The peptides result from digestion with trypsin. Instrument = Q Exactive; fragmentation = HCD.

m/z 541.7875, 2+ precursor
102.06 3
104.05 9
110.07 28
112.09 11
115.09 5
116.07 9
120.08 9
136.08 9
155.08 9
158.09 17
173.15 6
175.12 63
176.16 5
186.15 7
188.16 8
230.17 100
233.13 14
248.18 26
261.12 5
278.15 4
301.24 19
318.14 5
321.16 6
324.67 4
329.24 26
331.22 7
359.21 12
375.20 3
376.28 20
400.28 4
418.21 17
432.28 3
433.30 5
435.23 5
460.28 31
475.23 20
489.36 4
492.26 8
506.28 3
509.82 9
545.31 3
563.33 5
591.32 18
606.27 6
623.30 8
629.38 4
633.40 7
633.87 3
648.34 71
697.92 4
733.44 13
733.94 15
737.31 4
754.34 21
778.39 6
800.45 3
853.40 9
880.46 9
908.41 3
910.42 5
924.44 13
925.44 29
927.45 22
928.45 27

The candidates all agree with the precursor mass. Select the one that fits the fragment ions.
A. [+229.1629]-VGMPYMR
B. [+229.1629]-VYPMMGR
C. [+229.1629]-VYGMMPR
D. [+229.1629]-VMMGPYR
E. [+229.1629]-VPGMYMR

Select D ([+229.1629]-VMMGPYR). Count the b and y ions that match: 3 for A, 3 for B, 3 for C, 9 for D and 3 for E.

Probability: 98%
Annotated peaks: [(104.05, "immonium M"), (112.09, "immonium R-NH3"), (136.08, "immonium Y"), (155.08, "int GP"), (158.09, "y1-NH3"), (175.12, "y1"), (230.17, "whole tag"), (233.13, "int PY-CO"), (261.12, "int PY"), (301.24, "a1"), (318.14, "int GPY"), (321.16, "y2-NH3"), (329.24, "b1"), (418.21, "y3-NH3"), (432.28, "a2"), (435.23, "y3"), (460.28, "b2"), (475.23, "y4-NH3"), (492.26, "y4"), (563.33, "a3"), (591.32, "b3"), (606.27, "y5-NH3"), (623.30, "y5"), (648.34, "b4"), (737.31, "y6-NH3"), (754.34, "y6")]